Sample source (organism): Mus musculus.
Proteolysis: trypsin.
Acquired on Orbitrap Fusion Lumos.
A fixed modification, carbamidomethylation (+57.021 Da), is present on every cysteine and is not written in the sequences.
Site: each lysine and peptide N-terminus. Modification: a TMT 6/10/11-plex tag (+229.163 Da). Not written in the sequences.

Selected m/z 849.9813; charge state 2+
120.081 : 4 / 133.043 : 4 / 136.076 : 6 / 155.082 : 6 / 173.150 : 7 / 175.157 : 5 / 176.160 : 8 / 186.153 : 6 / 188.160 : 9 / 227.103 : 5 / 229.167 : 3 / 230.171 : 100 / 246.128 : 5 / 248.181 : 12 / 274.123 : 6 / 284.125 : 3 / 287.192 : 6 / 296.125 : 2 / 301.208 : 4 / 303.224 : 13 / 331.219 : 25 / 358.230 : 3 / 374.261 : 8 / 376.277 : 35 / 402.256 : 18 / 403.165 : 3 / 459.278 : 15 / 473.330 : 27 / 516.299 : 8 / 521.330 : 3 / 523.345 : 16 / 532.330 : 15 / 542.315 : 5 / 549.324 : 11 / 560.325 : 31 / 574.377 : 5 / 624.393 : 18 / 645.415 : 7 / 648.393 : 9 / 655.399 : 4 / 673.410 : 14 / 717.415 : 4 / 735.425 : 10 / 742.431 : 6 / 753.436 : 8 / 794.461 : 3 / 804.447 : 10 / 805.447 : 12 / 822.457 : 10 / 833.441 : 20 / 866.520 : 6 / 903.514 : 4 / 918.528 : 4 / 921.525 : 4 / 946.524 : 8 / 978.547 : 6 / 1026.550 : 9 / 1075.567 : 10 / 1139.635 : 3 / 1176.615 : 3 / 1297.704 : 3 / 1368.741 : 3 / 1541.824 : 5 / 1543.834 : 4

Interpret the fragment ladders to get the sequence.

The precursor is at m/z 849.9813, its charge is 2+, and its neutral mass is 1697.948 Da.

y ladder, read from the C-terminal end, beginning with water plus a proton (19.018):
y1 376.277: +357.259 = K(+229.16)
y2 523.345: +147.068 = F
y3 624.393: +101.048 = T
y4 753.436: +129.043 = E
y5 866.520: +113.084 = L/I
y6 1026.550: +160.030 = C(+57.02)
y7 1139.635: +113.085 = L/I
y9 1297.704: +158.069 = a gap consistent with A + S, or G + T
y10 1368.741: +71.037 = A
The gap from the last y ion to the whole peptide (MH+) is 330.21, which corresponds to T with the terminal +229.16

b ladder, read from the N-terminal end, beginning with a proton (1.007):
b1 331.219: +330.212 = T with the terminal +229.16
b2 402.256: +71.037 = A
b3 459.278: +57.022 = G
b4 560.325: +101.047 = T
b5 673.410: +113.085 = L/I
b6 833.441: +160.031 = C(+57.02)
b7 946.524: +113.083 = L/I
b8 1075.567: +129.043 = E
b9 1176.615: +101.048 = T
Last b ion to whole peptide (MH+, less water): 504.33 = a gap consistent with F + K(+229.16)

The matching peptide is TAGTICLETFK; 1697.943 Da is its calculated mass. The masses do not tell L from I, so that choice is not read from the ladders.

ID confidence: near certain
Fragment assignments: imm(F) = 120.081, imm(C(cam)) = 133.043, whole tag = 230.171, internal-IC-CO = 246.128, internal-IC = 274.123, a1 = 303.224, b1 = 331.219, a2 = 374.261, y1 = 376.277, b2 = 402.256, internal-CLE = 403.165, b3 = 459.278, y2 = 523.345, a4 = 532.330, b4-H2O = 542.315, b4 = 560.325, y3 = 624.393, a5 = 645.415, b5-H2O = 655.399, b5 = 673.410, y4-H2O = 735.425, y4 = 753.436, a6 = 805.447, b6 = 833.441, y5 = 866.520, a7 = 918.528, b7 = 946.524, y6 = 1026.550, b8 = 1075.567, y7 = 1139.635, b9 = 1176.615, y9 = 1297.704, y10 = 1368.741